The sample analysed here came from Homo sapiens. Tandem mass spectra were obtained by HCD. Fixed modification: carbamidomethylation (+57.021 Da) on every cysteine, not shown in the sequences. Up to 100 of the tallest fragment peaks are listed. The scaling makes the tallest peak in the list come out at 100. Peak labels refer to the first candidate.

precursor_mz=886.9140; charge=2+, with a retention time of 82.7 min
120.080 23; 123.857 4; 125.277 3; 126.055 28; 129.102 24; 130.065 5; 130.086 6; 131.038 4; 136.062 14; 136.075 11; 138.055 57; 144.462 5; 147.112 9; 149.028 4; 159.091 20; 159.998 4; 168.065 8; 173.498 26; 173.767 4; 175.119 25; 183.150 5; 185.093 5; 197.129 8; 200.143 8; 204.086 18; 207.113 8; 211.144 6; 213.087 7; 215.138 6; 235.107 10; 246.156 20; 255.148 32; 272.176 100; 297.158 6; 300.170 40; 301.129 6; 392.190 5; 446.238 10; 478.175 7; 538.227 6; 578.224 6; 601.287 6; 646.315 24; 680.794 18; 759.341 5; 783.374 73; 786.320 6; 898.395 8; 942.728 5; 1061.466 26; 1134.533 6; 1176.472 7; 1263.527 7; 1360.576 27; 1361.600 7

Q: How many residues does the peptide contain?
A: Residue count: 15.

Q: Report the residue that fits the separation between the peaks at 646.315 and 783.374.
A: The residue matching the gap of 137.059 is histidine (H), residue mass 137.059.

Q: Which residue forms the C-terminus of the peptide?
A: R = arginine.

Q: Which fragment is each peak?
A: y1 +R = 175.119; y2 +A = 246.156; y4 +AE = 446.238; y6 +AE = 646.315; y7 +H = 783.374; y7(2+) = 392.190; y8 +D = 898.395; y9 +Y = 1061.466; y11 +SD = 1263.527; y12 +P = 1360.576; y12(2+) = 680.794; b2 +WI = 300.170; a2 = 272.176; internal LP-CO = 183.150; internal PS = 185.093; internal LP = 211.144; imm(Y) = 136.075; imm(W) = 159.091

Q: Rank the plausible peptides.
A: WILPSDYDHAEAEAR, very high

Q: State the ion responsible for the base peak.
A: The annotation at m/z 272.176 is a2, which stands for the first 2 residues (WI), charge 1+, minus CO.

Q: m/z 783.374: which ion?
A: You are looking at y7 at m/z 783.374, which corresponds to the last 7 residues (HAEAEAR), charge 1+.

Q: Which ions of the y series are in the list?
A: y1, y2, y4, y6, y7, y8, y9, y11 and y12.

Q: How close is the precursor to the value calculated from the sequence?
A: Calc. m/z 886.9156, error -1.8 ppm.